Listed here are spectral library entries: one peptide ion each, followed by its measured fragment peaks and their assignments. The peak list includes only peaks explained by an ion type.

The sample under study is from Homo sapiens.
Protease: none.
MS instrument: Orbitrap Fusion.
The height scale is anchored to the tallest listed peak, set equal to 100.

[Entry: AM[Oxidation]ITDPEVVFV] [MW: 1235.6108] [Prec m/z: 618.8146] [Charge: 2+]
86.095  9 immonium L/I, 120.080  27 immonium F, 215.139  2 int IT,
219.080  9 b2, 227.103  4 int PE, 247.145  4 y2-H2O,
265.155  26 y2, 326.172  7 int PEV, 332.162  4 b3,
548.239  5 b5, 774.333  13 b7, 873.406  36 b8,
972.471  100 b9, 1119.538  18 b10
Posterior probability: 99%

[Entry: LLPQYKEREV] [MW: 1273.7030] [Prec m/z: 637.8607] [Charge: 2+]
199.180  3 a2, 532.275  1 y4, 660.368  2 y5,
823.432  8 y6, 933.483  2 y7-H2O, 951.489  3 y7,
1048.542  39 y8, 1161.628  2 y9, 1274.710  100 parent
Posterior probability: 99%